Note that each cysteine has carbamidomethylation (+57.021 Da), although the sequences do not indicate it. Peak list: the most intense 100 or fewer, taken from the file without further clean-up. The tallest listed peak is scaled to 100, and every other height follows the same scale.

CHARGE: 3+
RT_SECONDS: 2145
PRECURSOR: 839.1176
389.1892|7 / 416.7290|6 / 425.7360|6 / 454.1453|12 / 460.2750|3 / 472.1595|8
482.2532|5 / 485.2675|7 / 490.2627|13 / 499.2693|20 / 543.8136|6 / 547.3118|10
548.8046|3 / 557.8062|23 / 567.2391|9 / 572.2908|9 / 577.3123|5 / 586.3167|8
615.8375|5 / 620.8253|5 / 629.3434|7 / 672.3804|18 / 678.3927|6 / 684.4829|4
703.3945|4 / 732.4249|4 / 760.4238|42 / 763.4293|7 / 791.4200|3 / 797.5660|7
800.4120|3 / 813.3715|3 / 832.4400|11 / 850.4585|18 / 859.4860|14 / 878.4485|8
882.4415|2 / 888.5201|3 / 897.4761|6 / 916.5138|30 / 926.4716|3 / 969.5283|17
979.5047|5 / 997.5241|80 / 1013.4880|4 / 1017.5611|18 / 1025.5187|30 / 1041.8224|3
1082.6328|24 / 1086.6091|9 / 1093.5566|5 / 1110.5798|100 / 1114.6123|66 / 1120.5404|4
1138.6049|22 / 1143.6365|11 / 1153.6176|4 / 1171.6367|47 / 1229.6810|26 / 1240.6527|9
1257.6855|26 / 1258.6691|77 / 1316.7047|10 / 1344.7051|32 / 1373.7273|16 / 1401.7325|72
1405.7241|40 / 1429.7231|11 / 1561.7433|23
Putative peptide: NPNRPIASFIFSGPTGVGK[+27.9949]SELAK
Probability: 0.90
Modifications: formylation on K19
Formula: C113H179N31O34
Calculated monoisotopic mass: 2514.3231 Da
Mass error: +3.1 ppm
Intensity explained: 68%
Bond coverage: 15 of 23
Order not shown by the fragments: N1-R4, P5-A7, E21-K24
Annotation: 416.73: b8-H2O²⁺, 425.74: b8²⁺, 460.28: y4, 482.25: b4, 490.26: b9-H2O²⁺, 499.27: b9²⁺, 547.31: y5, 548.80: y11-H2O²⁺, 557.81: y11²⁺, 577.31: y12-H2O²⁺, 586.32: y12²⁺, 620.83: b11-NH3²⁺, 629.34: b11²⁺, 703.39: y6, 760.42: y7, 763.43: b7, 791.42: b15-H2O²⁺, 800.41: b15²⁺, 832.44: b8-H2O, 850.46: b8, 859.49: y8, 878.45: b17²⁺, 916.51: y9, 969.53: a9, 979.50: b9-H2O, 997.52: b9, 1017.56: y10, 1086.61: y21-H2O²⁺, 1114.61: y11, 1143.64: y22-H2O²⁺, 1153.62: y12-H2O, 1171.64: y12, 1229.68: a11, 1240.65: b11-NH3, 1257.69: b11, 1258.67: y13, 1344.71: b12, 1401.73: b13, 1405.72: y14

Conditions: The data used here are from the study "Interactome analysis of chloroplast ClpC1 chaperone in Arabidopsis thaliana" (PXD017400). The analysed material came from Arabidopsis thaliana. The sample: material: rosette leaf, StrepTactin affinity eluate. The digest was prepared with trypsin. Instrument used: Q Exactive.